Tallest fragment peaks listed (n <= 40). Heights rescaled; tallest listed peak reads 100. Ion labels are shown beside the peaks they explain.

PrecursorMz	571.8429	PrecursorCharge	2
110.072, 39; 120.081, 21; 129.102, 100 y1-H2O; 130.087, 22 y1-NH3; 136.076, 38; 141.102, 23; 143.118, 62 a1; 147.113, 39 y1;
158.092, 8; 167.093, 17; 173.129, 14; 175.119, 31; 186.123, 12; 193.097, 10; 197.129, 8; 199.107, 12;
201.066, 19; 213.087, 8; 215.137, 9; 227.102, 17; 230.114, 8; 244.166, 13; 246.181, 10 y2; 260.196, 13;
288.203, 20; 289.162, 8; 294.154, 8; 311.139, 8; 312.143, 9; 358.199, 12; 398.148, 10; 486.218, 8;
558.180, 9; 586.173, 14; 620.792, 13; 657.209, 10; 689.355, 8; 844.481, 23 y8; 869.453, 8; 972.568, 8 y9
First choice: [Carbamidomethyl]-LKDEAVAIVK - weak

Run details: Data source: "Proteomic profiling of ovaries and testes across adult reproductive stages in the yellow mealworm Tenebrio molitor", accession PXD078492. Biological source: Tenebrio molitor. The enzyme used for digestion was trypsin. Instrument: Q Exactive HF, HCD.